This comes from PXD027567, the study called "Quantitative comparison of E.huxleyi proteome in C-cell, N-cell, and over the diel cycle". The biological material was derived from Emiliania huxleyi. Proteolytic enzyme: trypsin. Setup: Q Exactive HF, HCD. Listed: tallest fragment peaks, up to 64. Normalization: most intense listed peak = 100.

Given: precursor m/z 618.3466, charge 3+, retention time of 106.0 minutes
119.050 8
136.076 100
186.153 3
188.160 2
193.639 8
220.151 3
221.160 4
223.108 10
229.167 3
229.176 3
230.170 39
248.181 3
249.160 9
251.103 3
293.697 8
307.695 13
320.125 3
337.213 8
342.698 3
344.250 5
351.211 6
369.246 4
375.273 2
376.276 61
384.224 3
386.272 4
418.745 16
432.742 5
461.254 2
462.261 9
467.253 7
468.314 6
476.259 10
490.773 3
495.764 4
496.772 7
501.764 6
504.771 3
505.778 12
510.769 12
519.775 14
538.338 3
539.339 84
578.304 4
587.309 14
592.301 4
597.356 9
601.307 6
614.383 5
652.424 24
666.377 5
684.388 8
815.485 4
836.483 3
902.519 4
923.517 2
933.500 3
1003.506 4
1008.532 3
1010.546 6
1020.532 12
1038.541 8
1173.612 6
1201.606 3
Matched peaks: {"y1": 376.276, "y2": 539.339, "y3": 652.424, "y4": 815.485, "y5": 902.519, "b1": 386.272, "b1++": 193.639, "b3": 614.383, "b3++": 307.695, "b4++": 351.211, "b5++": 432.742, "b6++": 476.259, "b7": 1038.541, "b7++": 519.775, "b8": 1201.606, "b8++": 601.307, "b2-NH3": 468.314, "b3-NH3": 597.356, "b4-NH3": 684.388, "b4-NH3++": 342.698, "b6-H2O": 933.500, "b6-H2O++": 467.253, "b7-H2O": 1020.532, "b7-H2O++": 510.769, "b8-H2O++": 592.301, "a7": 1010.546, "a8": 1173.612, "internal SY-CO": 223.108, "internal SY": 251.103, "imm. Y": 136.076, "cleaved tag": 230.170}
Plausible peptides:
- [TMT6plex]-RVESYSSYIYK[TMT6plex] (prob. 0.99)
Modifications: a TMT 6/10/11-plex tag on the N-terminus and a TMT 6/10/11-plex tag on K11 | Elemental formula: C80[13C]8H135N17[15N]2O24 | Calculated monoisotopic mass: 1852.0136 Da | Mass error: +2.3 ppm | Matched intensity: 74% | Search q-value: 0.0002 | Residues the ladder does not order: V2-E3